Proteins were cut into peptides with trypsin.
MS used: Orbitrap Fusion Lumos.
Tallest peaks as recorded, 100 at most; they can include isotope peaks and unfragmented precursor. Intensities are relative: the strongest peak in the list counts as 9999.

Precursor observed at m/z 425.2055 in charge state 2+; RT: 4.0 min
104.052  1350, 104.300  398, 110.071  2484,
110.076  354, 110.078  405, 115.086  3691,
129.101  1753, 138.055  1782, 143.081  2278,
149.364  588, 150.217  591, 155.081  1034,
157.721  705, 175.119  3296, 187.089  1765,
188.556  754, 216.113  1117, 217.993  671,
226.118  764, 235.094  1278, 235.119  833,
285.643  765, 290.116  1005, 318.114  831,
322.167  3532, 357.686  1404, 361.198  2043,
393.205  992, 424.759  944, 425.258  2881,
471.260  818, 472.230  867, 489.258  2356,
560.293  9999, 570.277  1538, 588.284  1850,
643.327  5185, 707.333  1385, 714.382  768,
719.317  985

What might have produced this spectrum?
AAM[+15.9949]AQWR - confident

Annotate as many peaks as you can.
104.052 imm M, 115.086 a2, 143.081 b2, 175.119 y1, 226.118 b3-CH4SO, 290.116 b3, 361.198 y2, 393.205 p-CH4SO 2+, 472.230 y3-NH3, 489.258 y3, 560.293 y4, 643.327 y5-CH4SO, 707.333 y5

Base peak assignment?
That's y4 at m/z 560.293, in other words the last 4 residues (AQWR), charge 1+.

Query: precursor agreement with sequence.
The m/z calculates to 425.2054, so the error is +0.2 ppm.

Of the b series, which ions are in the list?
b2 and b3.